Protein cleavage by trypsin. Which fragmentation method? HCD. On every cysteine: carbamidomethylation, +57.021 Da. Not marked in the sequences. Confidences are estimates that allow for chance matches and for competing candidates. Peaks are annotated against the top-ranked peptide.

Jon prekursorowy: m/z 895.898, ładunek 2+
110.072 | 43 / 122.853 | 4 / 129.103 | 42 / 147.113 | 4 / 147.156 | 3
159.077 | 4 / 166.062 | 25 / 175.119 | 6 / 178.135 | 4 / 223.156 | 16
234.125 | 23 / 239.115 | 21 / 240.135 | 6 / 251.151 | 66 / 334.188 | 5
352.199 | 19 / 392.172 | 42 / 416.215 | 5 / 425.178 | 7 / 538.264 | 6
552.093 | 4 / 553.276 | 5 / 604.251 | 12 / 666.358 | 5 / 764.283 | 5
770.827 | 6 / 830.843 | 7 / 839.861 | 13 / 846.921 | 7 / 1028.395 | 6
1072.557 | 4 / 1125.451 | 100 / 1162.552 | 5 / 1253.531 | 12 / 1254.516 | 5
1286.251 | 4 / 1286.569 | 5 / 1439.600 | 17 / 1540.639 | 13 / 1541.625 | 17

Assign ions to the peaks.
y1 at 175.12, y3 at 392.17, y5 at 604.25, y6 at 764.28, y8 at 1028.40, y9 at 1125.45, y10 at 1253.53, y12 at 1439.60, y13 at 1540.64, y13++ at 770.83, b2 at 251.15, b3 at 352.20, b5 at 538.26, b6 at 666.36, y14-NH3++ at 830.84, b3-H2O at 334.19, a2 at 223.16, int(TG) at 159.08, int(HT) at 239.12, int(TGEK) at 416.22, int(HTGE) at 425.18, imm(H) at 110.07

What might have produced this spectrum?
IHTGEKPYTCPDCGR
P(correct): 0.99

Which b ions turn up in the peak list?
b2, b3, b5 and b6.

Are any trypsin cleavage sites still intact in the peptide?
Count: 0.